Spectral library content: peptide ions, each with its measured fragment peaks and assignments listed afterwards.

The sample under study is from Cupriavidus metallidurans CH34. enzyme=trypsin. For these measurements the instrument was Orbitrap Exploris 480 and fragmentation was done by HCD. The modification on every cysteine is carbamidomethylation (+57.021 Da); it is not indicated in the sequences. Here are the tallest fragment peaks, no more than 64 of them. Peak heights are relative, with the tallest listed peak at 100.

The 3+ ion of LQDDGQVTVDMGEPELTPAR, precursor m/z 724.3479
159.0920   69%
159.1131   21%
169.0971   15%
169.1335   36%
173.1292   11%
175.1185   24% y_1+
183.1122   10%
186.0882   9%
186.1240   21%
197.1284   14%
199.1083   18%
201.1233   16%
225.0981   27%
227.1028   22%
237.1353   11%
242.1494   10% b_2+
247.0749   12%
276.6461   11%
284.1606   11%
290.6457   11%
316.1543   18%
326.1834   27% y_3-NH3+
333.1928   23%
340.1850   12% int PEL
343.2089   20% y_3+
374.6922   15%
383.6969   17%
390.2139   32%
392.2210   26% y_7++
395.1709   11%
444.2570   19% y_4+
461.2526   36%
545.3275   9%
552.2878   10%
557.3395   36% y_5+
563.2600   13%
580.2846   45%
651.7894   9%
657.2845   11% b_6+
661.3647   11%
679.3508   18%
683.3119   10%
686.3778   20% y_6+
748.3761   16%
756.3544   14% b_7+
766.3886   21%
783.4398   100% y_7+
793.3625   11%
805.4187   17%
806.4213   17%
823.3746   9%
848.4144   9%
865.4502   18%
912.4411   11%
920.4484   22%
927.3729   10%
969.4927   27% y_9+
1067.5125   22%
1071.4874   14% b_10+
1100.5242   10% y_10+
1138.5553   19%
1192.4962   10%
1215.5795   14% y_11+
1216.5444   13%
Conf.: 0.99

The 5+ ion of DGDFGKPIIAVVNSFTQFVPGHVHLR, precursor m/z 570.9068
199.1446   3% int VV
202.0830   7% int NS
207.1134   4% int SF-CO
211.1441   5% int PI
212.1037   3% int TQ-H2O
214.1190   8% int VN
216.0978   3%
219.1489   10% int FV-CO
230.1126   22% int TQ
235.1086   3% int SF
247.1437   3% int FV
248.1402   6% int QF-CO
276.1339   6% int QF
283.1407   4% int VNS-H2O
288.0831   17% b_3+
288.2027   4% y_2+
292.1411   4% int PGH
301.1501   4% int VNS
324.2287   3% int PII
331.1970   11% y_5++
333.1928   3% int FGK
359.1688   3% b_7++
359.7090   7% y_6++
375.2024   4% int QFV
377.1817   14% int FTQ
391.2126   7%
391.5537   3%
395.2654   4% int PIIA
401.7092   3%
408.2352   71% y_7++
425.2633   13% y_3+
446.2027   3%
457.7695   9% y_8++
472.2501   4% b_9++
492.1728   4% b_5+
507.7668   9% b_10++
524.3339   11% y_4+
531.3105   5% y_9++
543.3296   3%
557.3008   5% b_11++
586.3301   3%
586.8239   9% y_10-NH3++
587.3162   6%
620.2623   7% b_6+
641.3492   3% int PGHVHL
645.8513   6% y_11++
661.3961   5% y_5+
707.3616   3% b_14++
717.3250   4% b_7+
718.4155   8% y_6+
727.4462   3%
798.4426   5% y_7-NH3+
802.4090   3% a_8+
811.4246   3% y_14-NH3++
812.4039   4% b_8-H2O+
815.4635   100% y_7+
830.4047   22% b_8+
914.5316   15% y_8+
943.4922   11% b_9+
1014.5256   20% b_10+
1016.5221   5%
1061.6029   13% y_9+
1113.5931   11% b_11+
1189.6534   3% y_10+
Conf.: 0.99

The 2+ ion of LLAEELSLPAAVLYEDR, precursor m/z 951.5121
165.0693   7%
169.0974   6% int PA
175.1191   24% y_1+
183.1491   15% int LP-CO
185.1283   6% int LA
186.0885   4%
199.1804   11% a_2+
200.1398   5%
201.0868   15% int AE
201.1232   5% int LS
211.1442   6% int LP
212.1032   8%
215.1400   4% int EL-CO
226.1185   6%
227.1753   15% b_2+
240.1333   4% int PAA
243.1337   6% int EL
259.0913   6% int EE
276.1003   4%
285.1561   4%
290.1462   8% y_2+
296.1964   9%
298.2111   9% b_3+
313.1536   5%
314.1685   6% int LAE
330.1281   13% int AEE
338.1842   5%
372.1772   6% int EEL
409.2806   5%
427.2527   4% b_4+
443.2105   10% int LAEE
480.3168   4%
496.2779   4%
511.2765   4%
512.2368   5%
556.2981   7% b_5+
609.3607   5%
625.3223   8%
695.3357   6% y_5+
738.4005   6%
778.4075   5%
794.4125   5% y_6+
865.4356   4% y_7+
894.4771   10%
925.4806   4%
936.4812   8% y_8+
943.9969   5%
1016.5058   4% y_9-NH3+
1033.5297   100% y_9+
1086.5634   5%
1136.5760   4%
1137.5776   7%
1146.6166   16% y_10+
1147.6055   11%
1233.6455   38% y_11+
1346.7305   19% y_12+
1421.7556   4%
1475.7726   8% y_13+
1522.7909   5%
1523.8253   4%
1604.8453   5%
1675.8400   5% y_15+
1689.8870   4%
1690.8909   13%
Conf.: 0.99